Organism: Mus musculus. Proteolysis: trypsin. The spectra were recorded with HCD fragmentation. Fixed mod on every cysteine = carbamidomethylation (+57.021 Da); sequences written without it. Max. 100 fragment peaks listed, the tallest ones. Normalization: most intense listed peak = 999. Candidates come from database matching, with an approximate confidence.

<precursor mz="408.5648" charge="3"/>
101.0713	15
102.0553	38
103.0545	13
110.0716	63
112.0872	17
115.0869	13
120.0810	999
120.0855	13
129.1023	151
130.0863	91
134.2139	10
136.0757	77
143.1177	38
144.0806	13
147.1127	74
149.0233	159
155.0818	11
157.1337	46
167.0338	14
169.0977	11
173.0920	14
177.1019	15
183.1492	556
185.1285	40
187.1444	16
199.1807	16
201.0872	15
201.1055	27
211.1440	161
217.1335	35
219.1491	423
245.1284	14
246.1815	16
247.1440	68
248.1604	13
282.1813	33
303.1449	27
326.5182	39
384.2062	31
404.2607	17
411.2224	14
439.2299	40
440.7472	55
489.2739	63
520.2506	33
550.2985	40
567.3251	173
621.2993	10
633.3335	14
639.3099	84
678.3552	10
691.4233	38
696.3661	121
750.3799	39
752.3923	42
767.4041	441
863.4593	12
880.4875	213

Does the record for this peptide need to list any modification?
None.

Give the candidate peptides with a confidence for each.
VFPLAEYRTK
Certainty: 0.99
Could also be: none close

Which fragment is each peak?
imm(E) = 102.06; imm(R-NH3) = 112.09; imm(F) = 120.08; y(1)-H2O = 129.10; y(1)-NH3 = 130.09; imm(Y) = 136.08; y(1) = 147.11; internal LA-CO = 157.13; internal AE-CO = 173.09; internal PL-CO = 183.15; internal LA = 185.13; internal AE = 201.09; internal PL = 211.14; internal FP-CO = 217.13; a(2) = 219.15; internal FP = 245.13; b(2) = 247.14; y(2) = 248.16; internal PLA = 282.18; y(8)+++ = 326.52; y(6)++ = 384.21; y(3) = 404.26; internal PLAE = 411.22; y(7)++ = 440.75; y(8)++ = 489.27; internal AEYR = 520.25; y(4)-NH3 = 550.30; y(4) = 567.33; y(5)-H2O = 678.36; y(5) = 696.37; y(6)-NH3 = 750.38; y(6) = 767.40; y(7)-NH3 = 863.46; y(7) = 880.49